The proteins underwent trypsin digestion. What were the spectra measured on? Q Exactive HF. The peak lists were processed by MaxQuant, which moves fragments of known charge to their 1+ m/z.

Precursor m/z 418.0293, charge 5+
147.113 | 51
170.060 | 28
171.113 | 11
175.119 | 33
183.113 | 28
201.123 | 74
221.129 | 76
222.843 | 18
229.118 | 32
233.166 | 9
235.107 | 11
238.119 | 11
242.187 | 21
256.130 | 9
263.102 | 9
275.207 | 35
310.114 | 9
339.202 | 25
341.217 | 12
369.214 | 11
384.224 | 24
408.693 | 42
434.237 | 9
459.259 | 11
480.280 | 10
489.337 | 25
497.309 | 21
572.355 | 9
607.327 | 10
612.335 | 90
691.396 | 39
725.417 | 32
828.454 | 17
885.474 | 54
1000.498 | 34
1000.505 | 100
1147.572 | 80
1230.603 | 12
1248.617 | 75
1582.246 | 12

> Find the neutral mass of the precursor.
2085.110 Da, obtained as 5 × (m/z − 1.00728).

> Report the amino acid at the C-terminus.
Lysine (K)

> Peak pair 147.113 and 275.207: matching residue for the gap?
Difference 128.094, in line with lysine (K) (residue mass 128.095).

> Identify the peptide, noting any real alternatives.
LDLKPTGLTFDGHSDTLKK
P(correct): 99%

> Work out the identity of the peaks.
147.113	y1
171.113	internal-GL
201.123	a2
229.118	b2
235.107	internal-FD-CO
238.119	internal-PTG-H2O
242.187	internal-LK
256.130	internal-PTG
263.102	internal-FD
275.207	y2
310.114	internal-DGH
369.214	internal-PTGL
384.224	internal-KPTG
434.237	y8-H2O²⁺
489.337	y4
691.396	y6
725.417	b7
828.454	y7
885.474	y8
1000.505	y9
1147.572	y10
1230.603	y11-H2O
1248.617	y11

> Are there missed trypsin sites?
The enzyme failed to cut after K18, giving a count of 1.